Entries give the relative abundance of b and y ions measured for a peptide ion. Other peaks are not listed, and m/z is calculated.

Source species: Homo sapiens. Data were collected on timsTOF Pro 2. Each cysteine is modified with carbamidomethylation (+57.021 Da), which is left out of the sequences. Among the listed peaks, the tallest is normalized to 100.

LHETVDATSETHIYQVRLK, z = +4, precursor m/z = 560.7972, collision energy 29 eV
251.1503 33 b(2)
260.1969 30 y(2)
348.1716 32 b(6)++
380.1928 52 b(3)
416.2980 15 y(3)
460.2898 34 y(7)++
481.2405 87 b(4)
515.3664 2 y(4)
528.8193 27 y(8)++
542.2513 12 b(10)++
579.3431 24 y(9)++
580.3090 28 b(5)
592.7751 16 b(11)++
643.4250 19 y(5)
643.8644 43 y(10)++
661.3046 20 b(12)++
687.3804 45 y(11)++
695.3359 100 b(6)
737.9042 40 y(12)++
766.3730 38 b(7)
773.4229 51 y(13)++
806.4883 32 y(6)
830.9363 25 y(14)++
867.4207 15 b(8)
880.4705 22 y(15)++
919.5724 40 y(7)
954.4527 13 b(9)
1056.6312 15 y(8)
1083.4952 22 b(10)
1157.6790 14 y(9)
1184.5430 13 b(11)
1286.7216 8 y(10)

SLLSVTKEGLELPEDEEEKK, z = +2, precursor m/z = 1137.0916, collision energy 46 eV
729.4505 100 b(7)
858.4931 69 b(8)
1003.4578 84 y(8)
1157.6412 51 b(11)
1415.6901 56 y(12)
1672.8276 49 y(14)

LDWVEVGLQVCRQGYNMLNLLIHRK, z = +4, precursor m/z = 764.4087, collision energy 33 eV
415.1976 100 b(3)
440.2728 52 y(3)
447.2876 78 y(7)++
514.2660 98 b(4)
553.3569 41 y(4)
643.3086 61 b(5)
666.4410 34 y(5)
742.3770 36 b(6)
779.5250 26 y(6)
799.3985 32 b(7)
878.4936 51 y(14)++
893.5679 46 y(7)
958.5089 29 y(15)++
1008.0432 65 y(16)++
1081.5297 66 b(18)++
1138.5511 52 b(19)++
1251.7355 35 y(10)
1271.1807 37 y(21)++
1320.7148 5 y(22)++

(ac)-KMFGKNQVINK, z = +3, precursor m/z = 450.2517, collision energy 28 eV
261.1557 52 y(2)
374.2398 44 y(3)
374.6942 16 b(6)++
422.2560 100 y(7)++
450.7667 70 y(8)++
601.3668 44 y(5)
634.3381 32 b(5)
715.4097 53 y(6)
748.3810 13 b(6)
975.5081 29 b(8)

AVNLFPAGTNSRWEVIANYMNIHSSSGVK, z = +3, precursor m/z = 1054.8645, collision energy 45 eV
285.1557 82 b(3)
398.2398 78 b(4)
545.3082 66 b(5)
701.3577 62 y(7)
713.3981 55 b(7)
1059.5251 49 y(10)
1175.0759 100 b(21)++
1300.1473 74 b(23)++
1309.6426 61 y(24)++
1383.1769 46 y(25)++

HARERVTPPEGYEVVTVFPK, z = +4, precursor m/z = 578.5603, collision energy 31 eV
244.1656 18 y(2)
345.7129 24 y(6)++
391.2340 22 y(3)
425.7357 25 b(7)++
490.3024 19 y(4)
522.7885 33 b(9)++
587.3098 59 b(10)++
591.3501 47 y(5)
615.8206 43 b(11)++
690.4185 73 y(6)
697.3522 75 b(12)++
749.4165 19 b(6)
761.8735 100 b(13)++
789.4869 59 y(7)
811.4077 30 b(14)++
860.9419 21 b(15)++
918.5295 19 y(8)

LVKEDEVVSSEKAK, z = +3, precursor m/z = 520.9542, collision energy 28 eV
346.2449 20 y(3)
475.2875 47 y(4)
562.3195 66 y(5)
585.3243 45 b(5)
610.8039 38 y(11)++
649.3515 40 y(6)
674.8514 100 y(12)++
714.3668 66 b(6)
748.4199 82 y(7)
813.4352 68 b(7)

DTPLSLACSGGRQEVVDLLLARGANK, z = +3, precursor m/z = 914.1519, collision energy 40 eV
389.2143 100 y(4)
427.2187 49 b(4)
627.3348 22 b(6)
729.4366 37 y(7)
842.5207 72 y(8)
955.6047 33 y(9)
1057.5604 48 y(20)++
1157.6184 68 y(22)++
1215.5786 46 b(12)

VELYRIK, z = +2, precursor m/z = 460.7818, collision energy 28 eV
229.1183 34 b(2)
342.2024 21 b(3)
416.2980 45 y(3)
579.3613 83 y(4)
661.3668 33 b(5)
692.4454 100 y(5)
821.4880 80 y(6)

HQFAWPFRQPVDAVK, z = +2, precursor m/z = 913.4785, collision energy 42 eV
246.1812 81 y(2)
266.1248 100 b(2)
317.2183 82 y(3)
432.2453 14 y(4)
628.3665 42 y(6)
670.3096 39 b(5)
767.3624 42 b(6)
912.5261 24 y(8)
914.4308 60 b(7)
1070.5319 47 b(8)
1156.6473 56 y(10)
1342.7267 77 y(11)
1394.7117 11 b(11)

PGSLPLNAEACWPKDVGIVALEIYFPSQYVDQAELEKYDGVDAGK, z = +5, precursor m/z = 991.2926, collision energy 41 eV
242.1135 40 b(3)
275.1714 18 y(3)
355.1976 31 b(4)
390.1983 40 y(4)
679.3774 24 b(7)
819.3863 27 y(15)++
879.4570 26 b(9)
896.9380 47 b(17)++
950.4942 19 b(10)
953.4800 36 b(18)++
1003.0142 27 b(19)++
1038.5327 41 b(20)++
1057.9974 22 y(19)++
1095.0748 40 b(21)++
1106.5238 100 y(20)++
1110.5248 32 b(11)
1159.5961 34 b(22)++
1180.0581 31 y(21)++
1216.1382 37 b(23)++
1261.5897 48 y(22)++
1296.6041 46 b(12)
1297.6698 34 b(24)++
1318.1317 27 y(23)++
1382.6531 51 y(24)++
1439.1951 24 y(25)++
1522.7384 16 y(14)

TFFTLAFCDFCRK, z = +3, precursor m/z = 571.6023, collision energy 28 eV
249.1234 23 b(2)
396.1918 24 b(3)
443.1889 54 y(6)++
516.7231 40 y(7)++
552.2417 84 y(8)++
608.7837 44 y(9)++
610.3130 21 y(4)
659.3076 100 y(10)++
725.3399 56 y(5)
732.8417 41 y(11)++
806.3760 43 y(12)++
885.3705 18 y(6)
1032.4390 64 y(7)
1103.4761 15 y(8)
1103.4867 29 b(9)
1216.5602 19 y(9)

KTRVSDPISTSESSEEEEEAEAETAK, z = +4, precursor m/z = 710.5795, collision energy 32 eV
319.1976 35 y(3)
360.1821 55 y(7)++
448.2402 100 y(4)
449.2613 45 b(8)++
485.3195 21 b(4)
489.2247 75 y(9)++
492.7773 44 b(9)++
519.2773 65 y(5)
543.3011 37 b(10)++
586.8171 31 b(11)++
618.2673 51 y(11)++
648.3199 46 y(6)
651.3384 31 b(12)++
682.7886 41 y(12)++
687.3784 43 b(6)
694.8544 47 b(13)++
719.3570 63 y(7)
738.3704 44 b(14)++
784.4312 28 b(7)
802.8917 46 b(15)++
848.3996 54 y(8)
867.4130 53 b(16)++
897.5153 28 b(8)
931.9343 41 b(17)++
971.8978 28 y(18)++
977.4422 43 y(9)
996.4556 88 b(18)++
1060.9769 33 b(19)++
1085.5950 15 b(10)
1096.4955 38 b(20)++
1106.4847 22 y(10)
1161.0168 26 b(21)++
1235.5273 20 y(11)

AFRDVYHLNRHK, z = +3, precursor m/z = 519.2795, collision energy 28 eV
284.1717 30 y(2)
375.2139 44 b(3)
402.7330 37 y(6)++
440.2728 11 y(3)
445.2194 71 b(7)++
490.2408 23 b(4)
501.7614 61 b(8)++
554.3157 81 y(4)
558.7829 35 b(9)++
589.3093 32 b(5)
591.3123 38 y(9)++
636.8334 57 b(10)++
667.3998 52 y(5)
705.3629 50 b(11)++
752.3726 100 b(6)
804.4587 40 y(6)
889.4315 29 b(7)